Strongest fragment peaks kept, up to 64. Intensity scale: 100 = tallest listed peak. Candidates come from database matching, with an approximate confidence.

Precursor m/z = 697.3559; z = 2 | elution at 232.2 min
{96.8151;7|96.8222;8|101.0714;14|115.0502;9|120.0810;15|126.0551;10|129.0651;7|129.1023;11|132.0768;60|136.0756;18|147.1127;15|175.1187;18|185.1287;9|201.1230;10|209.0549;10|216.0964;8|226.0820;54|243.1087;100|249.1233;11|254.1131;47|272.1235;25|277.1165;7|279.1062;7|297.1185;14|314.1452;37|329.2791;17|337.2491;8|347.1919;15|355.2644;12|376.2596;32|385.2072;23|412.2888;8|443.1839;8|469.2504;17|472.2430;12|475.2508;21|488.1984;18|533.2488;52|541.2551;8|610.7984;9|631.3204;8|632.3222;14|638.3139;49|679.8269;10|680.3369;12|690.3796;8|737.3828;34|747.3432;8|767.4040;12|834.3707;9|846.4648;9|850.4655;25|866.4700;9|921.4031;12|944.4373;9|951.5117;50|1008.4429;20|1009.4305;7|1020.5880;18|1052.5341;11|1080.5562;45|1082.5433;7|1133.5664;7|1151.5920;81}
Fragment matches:
147.1127,y1 +K
347.1919,y3 +AE
475.2508,y4 +Q
638.3139,y5 +Y
737.3828,y6 +V
850.4655,y7 +L
951.5117,y8 +T
1080.5562,y9 +E
1151.5920,y10 +A
243.1087,b2 +NQ
314.1452,b3 +A
443.1839,b4 +E
129.1023,y1-H2O
631.3204,y11-H2O++
226.0820,b2-NH3
297.1185,b3-NH3
101.0714,imm Q
136.0756,imm Y
Peptide call: NQAETLVYQAEK, probability 90%
Formula: C60H96N16O22
Monoisotopic mass: 1392.6885 Da
Explained intensity: 47%
Measured neutral mass: 1392.697 Da
Residues the ladder does not order: N1-Q2, A10-E11

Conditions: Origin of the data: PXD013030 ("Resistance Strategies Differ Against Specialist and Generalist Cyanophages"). Recorded for this sample: organism: Synechococcus; treatment: cyanophage infection. Digest: trypsin. Peptides were fragmented with HCD and the spectra were recorded on Q Exactive.